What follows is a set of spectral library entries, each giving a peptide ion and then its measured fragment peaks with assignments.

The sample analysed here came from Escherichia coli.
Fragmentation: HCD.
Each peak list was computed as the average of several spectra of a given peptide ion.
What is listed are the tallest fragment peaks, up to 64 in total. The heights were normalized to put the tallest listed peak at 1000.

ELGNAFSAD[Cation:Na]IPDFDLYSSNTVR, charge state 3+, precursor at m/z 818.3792
120.081: 656 (immonium F)
129.066: 81
129.103: 191
136.076: 569 (immonium Y)
141.102: 85
157.133: 105
158.092: 92 (y1-NH3)
159.092: 74
169.134: 100
171.112: 75 (int(LG))
172.072: 169 (int(GN))
173.129: 253 (int(TV-CO))
175.119: 651 (y1)
183.149: 90
185.092: 130 (int(PD-CO))
185.129: 100
197.128: 285
199.181: 234
201.124: 293 (int(TV))
213.087: 438 (int(PD))
215.139: 708 (a2)
225.123: 249 (b2-H2O)
227.176: 185
228.134: 105
243.109: 115 (int(GNA))
243.134: 113 (b2)
249.161: 93
272.172: 446
274.187: 96 (y2)
351.166: 153
360.156: 102 (int(PDF))
396.190: 100 (b4-H2O)
467.225: 437 (b5-H2O)
475.184: 529 (int(PDFD))
489.278: 122 (y4)
497.166: 158
576.311: 329 (y5)
663.343: 1000 (y6)
774.870: 116
816.439: 118
826.405: 948 (y7)
909.373: 214 (b9-H2O)
911.417: 280 (y16^2)
927.381: 534 (b9)
939.488: 491 (y8)
976.448: 101 (y17-NH3^2)
984.953: 247 (y17^2)
1020.479: 112 (y18^2)
1022.461: 115 (b10-H2O)
1030.416: 114
1040.464: 195 (b10)
1054.516: 298 (y9)
1106.016: 164
1201.579: 218 (y10)
1202.597: 129 (y10 M+1)
1253.561: 92
1272.509: 115
1316.609: 102 (y11)
1317.629: 77 (y11 M+1)
1413.663: 143 (y12)
1414.649: 145 (y12 M+1)
1496.623: 86 (b14-H2O)
1497.616: 92 (b14-NH3)
1514.639: 118 (b14)
Probability correct: 99%

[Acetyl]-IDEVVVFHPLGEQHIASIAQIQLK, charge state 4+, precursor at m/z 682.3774
101.071: 105 (immonium Q)
104.053: 91
110.072: 727 (immonium H)
120.081: 475 (immonium F)
128.107: 1000 (a1)
129.102: 183 (y1-H2O)
130.087: 115 (y1-NH3)
136.076: 562
147.113: 194 (y1)
157.133: 133 (int(IA-CO))
171.149: 90 (int(VV-CO))
175.121: 161
183.113: 76 (int(SI-H2O))
185.092: 76
185.129: 85 (int(IA))
185.165: 119
197.128: 100
199.144: 108 (int(VV))
201.123: 232 (int(SI))
207.113: 465
215.139: 157
225.123: 87
229.118: 112 (int(EV))
235.108: 522
243.134: 168 (a2)
245.077: 109 (int(DE))
253.119: 133 (b2-H2O)
260.197: 94 (y2)
271.128: 382 (b2)
285.134: 78 (int(FH))
298.176: 113
306.145: 394
344.145: 115 (int(DEV))
388.256: 73 (y3)
397.208: 95 (int(PLGE))
400.171: 420 (b3)
499.238: 162 (b4)
541.287: 239
572.794: 95
598.309: 126 (b5)
629.392: 72 (y5)
672.859: 101
677.020: 123
686.853: 73
700.439: 184 (y6)
743.428: 159 (y20^3)
747.358: 731
759.388: 159
819.791: 110
822.433: 370
846.432: 310
858.135: 129
865.954: 568
873.485: 621
922.993: 137
933.455: 482
942.022: 86 (y17^2)
944.545: 167
971.589: 577 (y9)
999.508: 448
1015.564: 90 (y18^2)
1046.538: 248
1084.670: 119 (y10)
1129.660: 82
Probability correct: 99%

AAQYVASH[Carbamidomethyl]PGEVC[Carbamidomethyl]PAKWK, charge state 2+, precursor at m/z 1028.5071
90.095: 182
92.565: 63
101.071: 539 (immonium Q)
110.071: 259 (immonium H)
115.087: 147 (a2)
120.080: 77
129.102: 1000 (y1-H2O)
136.075: 160 (immonium Y)
137.116: 133
141.102: 116
143.081: 219 (b2)
147.112: 94 (y1)
155.127: 42
159.091: 190 (immonium W)
167.092: 726
169.097: 92
169.133: 44
170.059: 67
185.127: 83
193.107: 96
197.128: 43
200.102: 107
200.139: 137
242.158: 41
254.124: 87
264.133: 75
271.139: 560 (b3)
282.118: 138
288.170: 124
292.127: 83
292.142: 134
297.191: 319 (int(PAK))
298.153: 151
315.180: 44 (y2-H2O)
316.164: 90 (y2-NH3)
329.126: 133 (int(C[Carbamidomethyl]PA))
333.191: 370 (y2)
374.170: 102
383.191: 40 (int(PGEV))
406.206: 131 (a4)
434.201: 304 (b4)
445.205: 82
457.220: 99 (int(C[Carbamidomethyl]PAK))
461.285: 88 (y3)
483.269: 95 (int(PAKW))
505.275: 74 (a5)
533.269: 78 (b5)
612.380: 108
629.374: 279 (y5)
711.306: 72
789.404: 97 (y6)
824.332: 42
839.409: 177
857.423: 176 (a8)
867.407: 150 (b8-H2O)
885.417: 163 (b8)
895.370: 99
965.548: 526
1007.475: 78
1168.530: 97 (b11)
1171.590: 322 (y10)
1173.584: 41
1267.594: 40 (b12)
1428.623: 102
Probability correct: 99%